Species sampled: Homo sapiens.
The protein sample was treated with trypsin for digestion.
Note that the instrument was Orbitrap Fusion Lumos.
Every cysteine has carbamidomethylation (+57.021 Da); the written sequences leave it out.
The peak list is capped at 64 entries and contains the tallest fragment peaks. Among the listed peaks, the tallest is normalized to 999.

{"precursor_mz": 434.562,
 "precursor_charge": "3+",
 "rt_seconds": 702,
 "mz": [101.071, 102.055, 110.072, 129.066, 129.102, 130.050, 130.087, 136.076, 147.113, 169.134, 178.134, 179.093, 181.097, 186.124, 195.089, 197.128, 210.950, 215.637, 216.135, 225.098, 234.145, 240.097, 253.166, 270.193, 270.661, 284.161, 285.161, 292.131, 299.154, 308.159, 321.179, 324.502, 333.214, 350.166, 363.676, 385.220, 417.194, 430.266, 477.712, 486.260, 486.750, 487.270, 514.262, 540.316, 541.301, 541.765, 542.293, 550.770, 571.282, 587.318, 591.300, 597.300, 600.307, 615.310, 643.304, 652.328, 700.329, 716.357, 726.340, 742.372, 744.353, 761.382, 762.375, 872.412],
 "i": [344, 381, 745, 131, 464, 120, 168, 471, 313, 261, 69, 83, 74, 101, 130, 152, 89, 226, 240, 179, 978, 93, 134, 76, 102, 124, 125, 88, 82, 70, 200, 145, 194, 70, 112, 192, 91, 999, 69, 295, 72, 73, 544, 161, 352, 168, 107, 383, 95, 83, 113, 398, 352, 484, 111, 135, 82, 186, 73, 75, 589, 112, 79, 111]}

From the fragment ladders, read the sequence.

The precursor ion (m/z 434.562, charge 3+) has a neutral mass of 1300.664 Da.

y ions, from the C-terminus, starting at water plus a proton (19.018):
y1 147.113: +128.095 = K
y2 234.145: +87.032 = S
y3 333.214: +99.069 = V
y4 430.266: +97.052 = P
How far from the last y ion to MH+? 871.41 = unidentified residues

b series, N-terminal residue first, counted from a proton (1.007):
b2 270.193: +269.186 = maybe L/I + R; order not shown
b3 385.220: +115.027 = D
b4 514.262: +129.042 = E
b5 615.310: +101.048 = T
b6 744.353: +129.043 = E
b7 872.412: +128.059 = Q

The steps fix {269.186}DETEQPVSK, where a mass stands for residues that they leave open.

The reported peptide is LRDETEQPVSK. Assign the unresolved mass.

- LR: calculated 269.185, observed 269.186
The peptide's calculated mass is 1300.662 Da.

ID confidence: 0.99
Marked peaks:
mz,ion
430.266,y4
234.145,y2
744.353,b6
514.262,b4
615.310,b5
129.102,y1-H2O
597.300,b5-H2O
102.055,imm. E
541.301,y5-NH3
101.071,imm. Q
147.113,y1
169.134,int. PV-CO
216.135,y2-H2O
215.637,y4^2+
333.214,y3
385.220,b3
716.357,a6
130.087,y1-NH3
540.316,y5-H2O
197.128,int. PV
253.166,b2-NH3
284.161,int. PVS
363.676,b6-H2O^2+
872.412,b7
270.661,y5-H2O^2+
587.318,a5
299.154,b5-H2O^2+
270.193,b2
726.340,b6-H2O
308.159,b5^2+